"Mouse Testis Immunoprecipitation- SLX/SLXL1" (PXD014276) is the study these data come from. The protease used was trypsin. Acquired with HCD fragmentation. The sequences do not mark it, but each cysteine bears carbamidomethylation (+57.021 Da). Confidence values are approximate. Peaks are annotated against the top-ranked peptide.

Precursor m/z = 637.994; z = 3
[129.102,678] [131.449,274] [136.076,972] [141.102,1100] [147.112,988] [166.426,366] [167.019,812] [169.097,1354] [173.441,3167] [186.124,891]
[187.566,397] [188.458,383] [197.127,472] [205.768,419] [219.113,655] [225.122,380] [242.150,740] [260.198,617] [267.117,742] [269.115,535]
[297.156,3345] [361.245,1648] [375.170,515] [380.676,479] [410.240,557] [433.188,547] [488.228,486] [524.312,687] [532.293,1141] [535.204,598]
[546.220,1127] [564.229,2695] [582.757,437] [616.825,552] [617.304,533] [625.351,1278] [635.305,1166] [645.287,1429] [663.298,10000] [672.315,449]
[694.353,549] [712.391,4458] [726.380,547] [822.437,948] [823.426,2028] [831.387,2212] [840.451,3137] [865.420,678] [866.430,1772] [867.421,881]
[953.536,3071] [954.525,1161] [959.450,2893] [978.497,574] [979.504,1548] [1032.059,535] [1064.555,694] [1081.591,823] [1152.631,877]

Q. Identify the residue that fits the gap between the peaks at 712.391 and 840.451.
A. Gap of 128.060 observed, consistent with residue mass 128.059 for glutamine (Q).

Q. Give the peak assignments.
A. 129.10 -> y1-H2O | 136.08 -> imm(Y) | 141.10 -> int PA-CO | 147.11 -> y1 | 169.10 -> int PA | 197.13 -> int VP | 242.15 -> int QL | 260.20 -> y2 | 297.16 -> int PAQ | 361.25 -> y3 | 375.17 -> int GSMV | 380.68 -> b7(2+) | 410.24 -> int PAQL | 433.19 -> b4 | 524.31 -> y4 | 532.29 -> y9-H2O(2+) | 546.22 -> b5-H2O | 564.23 -> b5 | 635.31 -> b12-H2O(2+) | 645.29 -> b6-H2O | 663.30 -> b6 | 712.39 -> y6 | 822.44 -> y7-H2O | 823.43 -> y7-NH3 | 831.39 -> b8 | 840.45 -> y7 | 953.54 -> y8 | 959.45 -> b9 | 1081.59 -> y9 | 1152.63 -> y10

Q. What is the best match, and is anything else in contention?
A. KCGSMVPAQLQSTYTLK (almost certain)

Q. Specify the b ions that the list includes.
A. b4, b5, b6, b7, b8 and b9.